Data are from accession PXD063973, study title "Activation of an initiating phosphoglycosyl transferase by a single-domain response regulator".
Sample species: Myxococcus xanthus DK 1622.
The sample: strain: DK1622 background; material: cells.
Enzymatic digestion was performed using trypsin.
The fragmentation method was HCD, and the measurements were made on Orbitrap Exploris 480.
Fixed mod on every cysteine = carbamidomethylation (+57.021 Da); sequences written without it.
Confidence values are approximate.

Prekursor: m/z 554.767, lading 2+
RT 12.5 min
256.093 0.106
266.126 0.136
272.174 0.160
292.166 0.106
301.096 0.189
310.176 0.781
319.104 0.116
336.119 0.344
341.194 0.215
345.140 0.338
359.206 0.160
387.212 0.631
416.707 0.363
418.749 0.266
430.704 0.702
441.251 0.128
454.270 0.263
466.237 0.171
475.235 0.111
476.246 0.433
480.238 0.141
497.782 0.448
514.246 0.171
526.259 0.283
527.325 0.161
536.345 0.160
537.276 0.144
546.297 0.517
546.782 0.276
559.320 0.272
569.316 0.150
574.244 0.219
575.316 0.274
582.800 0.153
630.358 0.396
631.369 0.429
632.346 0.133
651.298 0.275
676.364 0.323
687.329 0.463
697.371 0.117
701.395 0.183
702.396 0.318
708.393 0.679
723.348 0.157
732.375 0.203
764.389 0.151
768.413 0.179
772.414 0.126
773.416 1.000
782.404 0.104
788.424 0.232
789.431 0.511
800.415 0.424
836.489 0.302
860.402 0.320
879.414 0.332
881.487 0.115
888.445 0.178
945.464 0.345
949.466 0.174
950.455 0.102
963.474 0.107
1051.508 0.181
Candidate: YGDPTVATER (almost certain, 99%)
Formula: C47H73N13O18 | Explained intensity: 20% | Bonds covered: 6 of 9 | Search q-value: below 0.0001 | Organism: Myxococcus xanthus | Measured neutral mass: 1107.519 Da | Order not shown by the fragments: A7-R10
Fragment ions:
256.093 0.106 unknown
266.126 0.136 unknown
272.174 0.160 unknown
292.166 0.106 unknown
301.096 0.189 unknown
310.176 0.781 unknown
319.104 0.116 unknown
336.119 0.344 b3
341.194 0.215 unknown
345.140 0.338 unknown
359.206 0.160 unknown
387.212 0.631 y7(2+)
416.707 0.363 unknown
418.749 0.266 unknown
430.704 0.702 unknown
441.251 0.128 unknown
454.270 0.263 unknown
466.237 0.171 unknown
475.235 0.111 unknown
476.246 0.433 y4
480.238 0.141 unknown
497.782 0.448 unknown
514.246 0.171 unknown
526.259 0.283 unknown
527.325 0.161 unknown
536.345 0.160 unknown
537.276 0.144 unknown
546.297 0.517 unknown
546.782 0.276 unknown
559.320 0.272 unknown
569.316 0.150 unknown
574.244 0.219 unknown
575.316 0.274 y5
582.800 0.153 unknown
630.358 0.396 unknown
631.369 0.429 unknown
632.346 0.133 unknown
651.298 0.275 unknown
676.364 0.323 y6
687.329 0.463 unknown
697.371 0.117 unknown
701.395 0.183 unknown
702.396 0.318 unknown
708.393 0.679 unknown
723.348 0.157 unknown
732.375 0.203 unknown
764.389 0.151 unknown
768.413 0.179 unknown
772.414 0.126 unknown
773.416 1.000 y7
782.404 0.104 unknown
788.424 0.232 unknown
789.431 0.511 unknown
800.415 0.424 unknown
836.489 0.302 unknown
860.402 0.320 unknown
879.414 0.332 unknown
881.487 0.115 unknown
888.445 0.178 y8
945.464 0.345 y9
949.466 0.174 unknown
950.455 0.102 unknown
963.474 0.107 unknown
1051.508 0.181 unknown
Probable second peptide in the scan: GTCSAASLSPR, 2+, precursor 553.77. Ions: 272.174 y2, 359.206 y3, 559.320 y5, 630.358 y6, 701.395 y7, 788.424 y8